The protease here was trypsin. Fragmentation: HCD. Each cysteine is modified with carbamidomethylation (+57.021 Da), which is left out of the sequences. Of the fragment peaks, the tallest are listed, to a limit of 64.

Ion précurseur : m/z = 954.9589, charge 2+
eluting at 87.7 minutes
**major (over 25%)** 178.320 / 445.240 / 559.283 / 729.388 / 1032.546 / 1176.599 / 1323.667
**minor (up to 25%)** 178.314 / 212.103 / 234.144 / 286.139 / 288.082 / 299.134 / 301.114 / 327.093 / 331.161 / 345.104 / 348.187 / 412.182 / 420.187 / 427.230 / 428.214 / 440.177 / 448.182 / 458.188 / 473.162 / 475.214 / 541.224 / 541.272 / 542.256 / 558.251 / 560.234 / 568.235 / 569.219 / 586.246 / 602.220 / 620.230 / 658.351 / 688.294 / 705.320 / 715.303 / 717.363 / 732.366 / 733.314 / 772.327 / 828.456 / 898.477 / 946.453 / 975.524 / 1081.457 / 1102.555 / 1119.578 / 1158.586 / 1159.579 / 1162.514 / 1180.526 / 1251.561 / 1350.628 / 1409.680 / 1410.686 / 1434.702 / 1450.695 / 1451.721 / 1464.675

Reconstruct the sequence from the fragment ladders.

The 2+ precursor ion, m/z 954.9589, has neutral mass 1907.903 Da.

With water plus a proton (19.018) as the starting point, the y ladder from the C-terminus reads:
y2 234.144: +215.126 = possibly K + S
y3 348.187: +114.043 = N
y4 445.240: +97.053 = P
y5 559.283: +114.043 = N
y6 658.351: +99.068 = V
y7 729.388: +71.037 = A
y8 828.456: +99.068 = V
y9 975.524: +147.068 = F
y10 1032.546: +57.022 = G
y11 1119.578: +87.032 = S
y12 1176.599: +57.021 = G
y13 1323.667: +147.068 = F
y14 1451.721: +128.054 = Q
The gap from the last y ion to the whole peptide (MH+) is 457.19, which corresponds to an unassigned stretch

b series, reading in from the N-terminus, initial value a proton (1.007):
b? 286.139: +285.132 = possibly E + R, or V + W
b? 458.188: +172.049 = possibly D + G
b? 586.246: +128.058 = Q
b? 733.314: +147.068 = F
b? 1081.457: +348.143 = an unassigned stretch
b? 1180.526: +99.069 = V
b? 1251.561: +71.035 = A
b? 1350.628: +99.067 = V
b? 1464.675: +114.047 = N

Combined: {285.132}{172.049}QFGSGFVAVNPN{215.126}. These steps give only the mass of each gap.

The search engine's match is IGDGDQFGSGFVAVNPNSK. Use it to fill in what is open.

285.132: IGD, 285.132 by calculation
172.049: GD, 172.048 by calculation
215.126: SK, 215.127 by calculation
The whole peptide comes to 1907.901 Da, against 1907.903 measured.

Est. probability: 99%
Annotated peaks: [(212.10, "NP internal"), (234.14, "y2"), (286.14, "b3"), (288.08, "DGD internal"), (299.13, "PNS internal"), (301.11, "GDQ internal"), (331.16, "y3-NH3"), (345.10, "GDGD internal"), (348.19, "y3"), (420.19, "QFGS internal"), (427.23, "y4-H2O"), (428.21, "y4-NH3"), (440.18, "b5-H2O"), (445.24, "y4"), (448.18, "GDQF internal"), (458.19, "b5"), (541.27, "y5-H2O"), (542.26, "y5-NH3"), (558.25, "a6"), (559.28, "y5"), (568.24, "b6-H2O"), (569.22, "b6-NH3"), (586.25, "b6"), (658.35, "y6"), (705.32, "a7"), (715.30, "b7-H2O"), (717.36, "y14-H2O²⁺"), (729.39, "y7"), (733.31, "b7"), (772.33, "b8-H2O"), (828.46, "y8"), (975.52, "y9"), (1032.55, "y10"), (1081.46, "b11"), (1102.56, "y11-NH3"), (1119.58, "y11"), (1158.59, "y12-H2O"), (1159.58, "y12-NH3"), (1162.51, "b12-H2O"), (1176.60, "y12"), (1180.53, "b12"), (1251.56, "b13"), (1323.67, "y13"), (1350.63, "b14"), (1434.70, "y14-NH3"), (1451.72, "y14"), (1464.68, "b15")]